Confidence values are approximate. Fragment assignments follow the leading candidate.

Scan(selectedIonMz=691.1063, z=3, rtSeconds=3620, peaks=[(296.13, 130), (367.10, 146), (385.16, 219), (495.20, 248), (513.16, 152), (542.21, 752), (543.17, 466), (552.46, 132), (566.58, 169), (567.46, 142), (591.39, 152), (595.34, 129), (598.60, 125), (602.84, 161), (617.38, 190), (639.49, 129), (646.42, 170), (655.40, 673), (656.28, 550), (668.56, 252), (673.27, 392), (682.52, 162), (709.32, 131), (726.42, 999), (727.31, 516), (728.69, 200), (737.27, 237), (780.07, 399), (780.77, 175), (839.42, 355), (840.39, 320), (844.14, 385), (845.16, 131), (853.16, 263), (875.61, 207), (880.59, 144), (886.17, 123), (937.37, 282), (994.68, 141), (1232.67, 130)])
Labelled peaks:
mz,ion
1232.67,y11
617.38,y11^2+
780.07,y15^2+
844.14,y16^2+
385.16,b4
513.16,b5
726.42,b8
839.42,b9
646.42,b13^2+
296.13,b3-H2O
495.20,b5-H2O
367.10,b4-H2O or y3-NH3
673.27,y12^2+ or b14-H2O^2+
709.32,y6 or b8-NH3
727.31,b8 iso1
Likeliest peptide: VTIAQGGVLPNIQAVLLPK(+6)K(+6)
Confidence: 90%
Competing matches: -
Elemental formula: C83[13C]12H167N25O25
Bonds covered: 5 of 19
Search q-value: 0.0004
Precursor neutral mass: 2070.297 Da

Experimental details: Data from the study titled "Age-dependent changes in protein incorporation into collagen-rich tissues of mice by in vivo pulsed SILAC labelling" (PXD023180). In terms of species, the sample is from Mus musculus. Recorded for this sample: treatment: pulsed SILAC heavy lysine diet. Cleaved with trypsin. Method used for fragmentation: CID. Fragments were measured at unit resolution, so match them within 0.5 m/z.